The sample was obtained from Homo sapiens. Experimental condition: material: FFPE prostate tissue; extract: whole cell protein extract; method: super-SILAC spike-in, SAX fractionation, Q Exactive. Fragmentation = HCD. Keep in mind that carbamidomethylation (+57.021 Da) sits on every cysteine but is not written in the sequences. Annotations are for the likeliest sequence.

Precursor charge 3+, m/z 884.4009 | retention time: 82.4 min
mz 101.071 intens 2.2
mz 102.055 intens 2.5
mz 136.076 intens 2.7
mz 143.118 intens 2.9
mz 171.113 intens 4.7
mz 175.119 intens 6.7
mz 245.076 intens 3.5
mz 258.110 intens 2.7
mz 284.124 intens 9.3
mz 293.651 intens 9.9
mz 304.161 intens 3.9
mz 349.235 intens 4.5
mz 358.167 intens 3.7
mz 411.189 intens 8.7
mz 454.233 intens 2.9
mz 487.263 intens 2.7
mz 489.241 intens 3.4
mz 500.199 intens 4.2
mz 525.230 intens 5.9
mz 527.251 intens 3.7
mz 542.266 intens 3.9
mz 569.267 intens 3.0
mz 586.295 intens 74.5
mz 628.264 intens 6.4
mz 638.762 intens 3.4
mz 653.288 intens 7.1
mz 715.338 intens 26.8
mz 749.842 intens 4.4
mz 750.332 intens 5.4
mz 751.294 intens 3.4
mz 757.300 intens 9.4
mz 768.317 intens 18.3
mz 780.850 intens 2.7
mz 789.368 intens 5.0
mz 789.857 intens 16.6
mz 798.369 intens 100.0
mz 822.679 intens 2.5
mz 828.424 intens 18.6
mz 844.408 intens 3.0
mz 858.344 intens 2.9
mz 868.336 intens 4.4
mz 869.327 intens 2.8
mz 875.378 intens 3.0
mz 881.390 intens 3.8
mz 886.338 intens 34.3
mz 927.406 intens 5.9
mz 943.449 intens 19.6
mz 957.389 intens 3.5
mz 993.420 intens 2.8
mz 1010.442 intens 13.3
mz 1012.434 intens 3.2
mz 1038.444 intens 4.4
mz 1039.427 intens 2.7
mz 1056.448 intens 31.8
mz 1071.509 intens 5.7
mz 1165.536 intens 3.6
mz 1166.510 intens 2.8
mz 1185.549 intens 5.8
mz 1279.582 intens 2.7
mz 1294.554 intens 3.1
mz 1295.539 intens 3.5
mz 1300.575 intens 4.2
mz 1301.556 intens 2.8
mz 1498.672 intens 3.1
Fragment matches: 175.119 y1, 304.161 y2, 489.241 y4, 586.295 y5, 293.651 y5(2+), 715.338 y6, 828.424 y7, 943.449 y8, 1071.509 y9, 1185.549 y10, 1300.575 y11, 1498.672 y13, 749.842 y13(2+), 171.113 b2, 454.233 b5, 798.369 b8, 927.406 b9, 1056.448 b10, 569.267 y5-NH3, 527.251 y9-H2O(2+), 789.368 y14-H2O(2+), 789.857 y14-NH3(2+), 1038.444 b10-H2O, 1039.427 b10-NH3, 143.118 a2, 258.110 Q[Deamidated]Q internal, 284.124 PGE internal, 411.189 PPTD internal, 500.199 PGESQ[Deamidated] internal, 525.230 PPTDN internal, 653.288 PPTDNQ internal, 101.071 imm Q, 102.055 imm E
Possible peptides:
1) VAPGESQ[Deamidated]QEEPPTDNQDIEPGQER, 50%
2) VAPGESQQ[Deamidated]EEPPTDNQDIEPGQER, 45%
The fragments leave the site open.
Protein's organism: Homo sapiens; Precursor neutral mass: 2650.181 Da